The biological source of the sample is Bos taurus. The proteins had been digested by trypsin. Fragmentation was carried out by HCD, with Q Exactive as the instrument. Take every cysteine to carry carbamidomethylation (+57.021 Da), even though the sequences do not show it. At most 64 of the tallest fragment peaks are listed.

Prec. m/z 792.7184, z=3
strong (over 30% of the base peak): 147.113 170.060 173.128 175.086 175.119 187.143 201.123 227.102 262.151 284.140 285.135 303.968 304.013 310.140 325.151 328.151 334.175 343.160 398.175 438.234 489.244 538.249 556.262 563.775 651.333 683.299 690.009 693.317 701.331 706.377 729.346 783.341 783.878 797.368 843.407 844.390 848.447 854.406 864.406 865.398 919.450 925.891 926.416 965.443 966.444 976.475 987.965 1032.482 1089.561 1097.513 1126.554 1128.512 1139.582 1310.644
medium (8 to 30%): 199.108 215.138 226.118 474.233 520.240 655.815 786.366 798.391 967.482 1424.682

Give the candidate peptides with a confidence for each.
DLPETIPWNPSPSVGGPGTPDSR, probability 0.99

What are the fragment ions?
ion	m/z
y1	175.119
a2	201.123
y2	262.151
internal PET-H2O	310.140
internal PET	328.151
y4	474.233
b5-H2O	538.249
b5	556.262
y12++	563.775
b6-H2O	651.333
y14++	655.815
y7	729.346
y8	786.366
y16-NH3++	797.368
y9	843.407
y17++	854.406
y12	1126.554
y14	1310.644
y15	1424.682